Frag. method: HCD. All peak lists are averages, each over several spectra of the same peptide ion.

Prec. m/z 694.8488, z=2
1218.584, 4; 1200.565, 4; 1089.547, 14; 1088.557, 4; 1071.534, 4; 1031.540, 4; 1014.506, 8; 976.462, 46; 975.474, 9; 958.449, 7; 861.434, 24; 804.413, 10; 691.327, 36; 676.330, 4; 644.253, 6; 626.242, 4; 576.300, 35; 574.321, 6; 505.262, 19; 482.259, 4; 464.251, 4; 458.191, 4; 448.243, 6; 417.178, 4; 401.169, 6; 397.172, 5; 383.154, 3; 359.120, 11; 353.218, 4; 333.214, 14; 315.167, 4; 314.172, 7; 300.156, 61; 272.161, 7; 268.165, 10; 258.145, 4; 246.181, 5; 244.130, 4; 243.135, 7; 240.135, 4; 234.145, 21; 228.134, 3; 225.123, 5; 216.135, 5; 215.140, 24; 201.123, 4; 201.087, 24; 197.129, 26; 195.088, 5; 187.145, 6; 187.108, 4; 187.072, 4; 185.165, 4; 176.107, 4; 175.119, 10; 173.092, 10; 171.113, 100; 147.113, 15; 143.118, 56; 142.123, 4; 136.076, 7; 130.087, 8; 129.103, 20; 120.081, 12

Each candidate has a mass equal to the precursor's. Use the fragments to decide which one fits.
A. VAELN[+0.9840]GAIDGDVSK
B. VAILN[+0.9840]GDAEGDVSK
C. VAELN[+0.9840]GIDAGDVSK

C, peptide VAELN[+0.9840]GIDAGDVSK. Matched b and y ion counts: 12 for A, 7 for B and 14 for C.

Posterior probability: 0.99
Assigned peaks: 129.103 y1-H2O; 130.087 y1-NH3; 143.118 a2; 147.113 y1; 171.113 b2; 173.092 int AE-CO; 187.072 int DA; 187.108 int VS; 201.087 int AE; 215.140 int EL-CO; 216.135 y2-H2O; 225.123 int EL-H2O; 234.145 y2; 243.135 int EL; 272.161 a3; 300.156 b3; 314.172 int AEL; 333.214 y3; 359.120 int DAGD; 401.169 int N[+0.9840]GID; 448.243 y4; 505.262 y5; 576.300 y6; 691.327 y7; 804.413 y8; 861.434 y9; 958.449 y10-H2O; 976.462 y10; 1071.534 y11-H2O; 1089.547 y11; 1218.584 y12